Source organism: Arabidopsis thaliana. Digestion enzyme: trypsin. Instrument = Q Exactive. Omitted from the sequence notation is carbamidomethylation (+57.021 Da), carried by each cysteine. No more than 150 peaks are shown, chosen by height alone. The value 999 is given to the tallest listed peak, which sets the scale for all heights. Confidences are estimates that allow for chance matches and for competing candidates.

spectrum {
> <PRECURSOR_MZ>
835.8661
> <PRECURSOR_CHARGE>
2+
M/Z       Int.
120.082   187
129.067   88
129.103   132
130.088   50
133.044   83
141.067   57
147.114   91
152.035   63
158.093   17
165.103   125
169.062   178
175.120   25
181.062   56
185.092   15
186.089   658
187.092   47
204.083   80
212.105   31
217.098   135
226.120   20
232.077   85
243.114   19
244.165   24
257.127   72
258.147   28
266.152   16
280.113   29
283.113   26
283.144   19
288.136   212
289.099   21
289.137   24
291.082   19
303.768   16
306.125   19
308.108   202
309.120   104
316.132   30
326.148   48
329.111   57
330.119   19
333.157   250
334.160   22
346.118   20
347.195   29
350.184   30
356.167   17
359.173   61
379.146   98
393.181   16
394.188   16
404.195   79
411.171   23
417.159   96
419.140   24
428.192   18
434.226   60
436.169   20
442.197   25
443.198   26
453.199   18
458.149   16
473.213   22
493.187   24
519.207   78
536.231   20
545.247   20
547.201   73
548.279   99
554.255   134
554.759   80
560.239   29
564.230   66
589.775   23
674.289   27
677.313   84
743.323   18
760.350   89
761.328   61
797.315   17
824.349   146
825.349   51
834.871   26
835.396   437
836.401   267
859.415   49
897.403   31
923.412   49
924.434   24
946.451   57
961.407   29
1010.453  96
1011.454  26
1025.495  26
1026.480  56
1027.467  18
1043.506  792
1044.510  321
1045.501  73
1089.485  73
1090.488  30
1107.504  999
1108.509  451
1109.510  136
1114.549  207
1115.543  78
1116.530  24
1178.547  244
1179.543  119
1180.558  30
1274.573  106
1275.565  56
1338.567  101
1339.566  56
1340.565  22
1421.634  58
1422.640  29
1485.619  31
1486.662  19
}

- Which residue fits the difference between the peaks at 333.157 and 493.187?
  The residue matching the gap of 160.030 is cysteine (C) with carbamidomethylation, residue mass 160.031.

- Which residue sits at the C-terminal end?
  It is lysine (K).

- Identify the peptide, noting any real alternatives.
    GQFCAPSVM[+15.9949]ENSAEK (99%)

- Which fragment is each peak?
  F immonium (120.082); y1-H2O (129.103); y1-NH3 (130.088); C(cam) immonium (133.044); y1 (147.114); a2 (158.093); b2-NH3 (169.062); PS internal (185.092); b2 (186.089); b2 isotope (187.092); CA-CO internal (204.083); CA internal (232.077); y2-H2O (258.147); FC-CO internal (280.113); FC internal (308.108); b3-NH3 (316.132); b3 (333.157); b3 isotope (334.160); y3 (347.195); FCA internal (379.146); y4 (434.226); QFC internal (436.169); y8-H2O++ (453.199); b4 (493.187); a5 (536.231); y10-H2O++ (545.247); b5-NH3 (547.201); y5 (548.279); y10++ (554.255); y10++ isotope (554.759); PSVM[+15.9949]E internal (560.239); b5 (564.230); y11++ (589.775); PSVM[+15.9949]EN internal (674.289); y6 (677.313); y13++ (743.323); y7-CH4SO (760.350); y7 (824.349); y7 isotope (825.349); y8-CH4SO (859.415); y8 (923.412); y9-CH4SO (946.451); y9 (1010.453); y9 isotope (1011.454); y10-CH4SO (1043.506); y10-CH4SO isotope (1044.510); y10-H2O (1089.485); y10-H2O isotope (1090.488); y10 (1107.504); y10 isotope (1108.509); y10 2nd isotope (1109.510); y11-CH4SO (1114.549); y11-CH4SO isotope (1115.543); y11 (1178.547); y11 isotope (1179.543); y12-CH4SO (1274.573); y12 (1338.567); y12 isotope (1339.566); y12 2nd isotope (1340.565); y13-CH4SO (1421.634); y13-CH4SO isotope (1422.640); y13 (1485.619)

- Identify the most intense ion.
  The peak at m/z 1107.504 comes from y10, that is, the last 10 residues (PSVMENSAEK), charge 1+.

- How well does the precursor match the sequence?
  The theoretical m/z is 835.8611, which gives an error of +6.0 ppm.

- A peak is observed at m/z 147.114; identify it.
  Ion y1 is the peak at m/z 147.114: the last residue (K), charge 1+.